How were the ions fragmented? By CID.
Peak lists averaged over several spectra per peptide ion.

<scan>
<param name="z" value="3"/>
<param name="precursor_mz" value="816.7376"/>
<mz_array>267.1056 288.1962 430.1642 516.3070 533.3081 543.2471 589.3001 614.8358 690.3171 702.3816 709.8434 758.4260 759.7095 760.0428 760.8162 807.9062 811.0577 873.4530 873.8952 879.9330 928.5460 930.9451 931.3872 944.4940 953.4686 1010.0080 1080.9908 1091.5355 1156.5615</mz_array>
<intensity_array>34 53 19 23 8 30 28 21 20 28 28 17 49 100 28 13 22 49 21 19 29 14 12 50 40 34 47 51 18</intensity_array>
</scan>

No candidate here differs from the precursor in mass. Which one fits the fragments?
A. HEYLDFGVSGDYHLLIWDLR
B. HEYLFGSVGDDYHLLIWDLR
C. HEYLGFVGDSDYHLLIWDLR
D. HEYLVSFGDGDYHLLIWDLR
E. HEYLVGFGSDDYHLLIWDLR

Answer: B
Matched fragment ions of the b and y series: 15 for A, 18 for B, 15 for C, 15 for D and 15 for E.

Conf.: firm, 99%
Marked peaks: y2+ (288.1962), y4+ (589.3001), y5+ (702.3816), y7+ (928.5460), y8++ (533.3081), y9++ (614.8358), y13++ (807.9062), y15++ (879.9330), y16++ (953.4686), y17++ (1010.0080), y18++ (1091.5355), b2+ (267.1056), b3+ (430.1642), b4+ (543.2471), b5+ (690.3171), b13++ (760.8162), b15++ (873.8952), b18++ (1080.9908), parent-NH3+++ (811.0577)